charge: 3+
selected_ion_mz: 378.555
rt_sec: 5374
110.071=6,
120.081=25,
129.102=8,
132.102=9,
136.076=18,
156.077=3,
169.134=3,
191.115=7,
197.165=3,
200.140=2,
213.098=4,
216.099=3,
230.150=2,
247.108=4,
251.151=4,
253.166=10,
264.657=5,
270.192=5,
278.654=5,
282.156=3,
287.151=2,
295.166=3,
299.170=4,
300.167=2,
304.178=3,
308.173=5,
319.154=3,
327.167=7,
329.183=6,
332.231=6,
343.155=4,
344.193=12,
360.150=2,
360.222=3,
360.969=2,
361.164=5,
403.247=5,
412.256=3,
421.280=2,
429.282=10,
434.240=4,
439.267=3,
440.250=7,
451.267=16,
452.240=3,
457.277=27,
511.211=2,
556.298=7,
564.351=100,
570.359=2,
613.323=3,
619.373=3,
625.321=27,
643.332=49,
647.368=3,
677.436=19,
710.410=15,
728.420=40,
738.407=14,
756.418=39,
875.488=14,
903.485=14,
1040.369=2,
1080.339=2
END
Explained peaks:
110.071: immonium H
120.081: immonium F
132.102: y1
136.076: immonium Y
278.654: b4²⁺
556.298: b4
625.321: b5-H2O
643.332: b5
728.420: a6
738.407: b6-H2O
756.418: b6
875.488: a7
903.485: b7
Peptide matches: {"YRVHSIFVL": "99%"}
Modified residues: none
Formula: C55H84N14O12
Theoretical neutral mass: 1132.6393 Da
Explained intensity: 42%
Precursor neutral mass: 1132.643 Da
Order not shown by the fragments: Y1-H4

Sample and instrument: Species: Homo sapiens. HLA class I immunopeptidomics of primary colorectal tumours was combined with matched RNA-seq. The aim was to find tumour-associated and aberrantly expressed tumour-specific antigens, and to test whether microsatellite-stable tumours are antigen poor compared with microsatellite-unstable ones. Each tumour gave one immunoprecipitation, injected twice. Recorded for this sample: material: primary tumor tissue (colon); clinical group: colorectal adenocarcinoma; extract: HLA class I peptides (W6/32 immunoprecipitation). Digestion: none; peptides measured without protease treatment. Tandem mass spectra were obtained on Orbitrap Ascend.